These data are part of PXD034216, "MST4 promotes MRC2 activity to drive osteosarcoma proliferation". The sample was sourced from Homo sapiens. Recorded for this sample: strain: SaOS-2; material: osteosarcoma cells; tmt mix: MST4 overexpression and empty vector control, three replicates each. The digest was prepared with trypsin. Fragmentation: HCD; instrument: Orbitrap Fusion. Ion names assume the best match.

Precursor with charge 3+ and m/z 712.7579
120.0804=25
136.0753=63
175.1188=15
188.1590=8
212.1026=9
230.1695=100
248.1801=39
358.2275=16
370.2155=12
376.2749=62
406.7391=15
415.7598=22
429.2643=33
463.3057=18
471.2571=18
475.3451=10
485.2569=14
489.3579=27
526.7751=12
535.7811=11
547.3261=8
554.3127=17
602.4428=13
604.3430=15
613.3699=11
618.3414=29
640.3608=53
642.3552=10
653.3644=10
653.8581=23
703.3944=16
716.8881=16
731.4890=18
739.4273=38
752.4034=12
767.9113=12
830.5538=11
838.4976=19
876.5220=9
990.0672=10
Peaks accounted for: 376.2749 (y1 +K[TMT6plex]) | 489.3579 (y2 +L) | 602.4428 (y3 +I) | 731.4890 (y4 +E) | 830.5538 (y5 +V) | 358.2275 (b1 +[TMT6plex]-Q) | 415.7598 (b3^2 +K[TMT6plex]D) | 554.3127 (b5^2 +YN) | 618.3414 (b6^2 +Q) | 653.8581 (b7^2 +A) | 703.3944 (b8^2 +V) | 767.9113 (b9^2 +E) | 136.0753 (immonium Y) | 230.1695 (tag ion)
Suggested sequence: [TMT6plex]-QK[TMT6plex]DYNQAVEILK[TMT6plex]
P(correct): 99%
Modified residues: a TMT 6/10/11-plex tag on the N-terminus, a TMT 6/10/11-plex tag on K2 and a TMT 6/10/11-plex tag on K12
Calculated mass: 2135.2559 Da
Error: -1.9 ppm
Intensity explained: 49%
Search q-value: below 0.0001
Taxon: Homo sapiens
Precursor neutral mass: 2135.252 Da
Residues whose order the peaks leave open: K2-D3, Y4-N5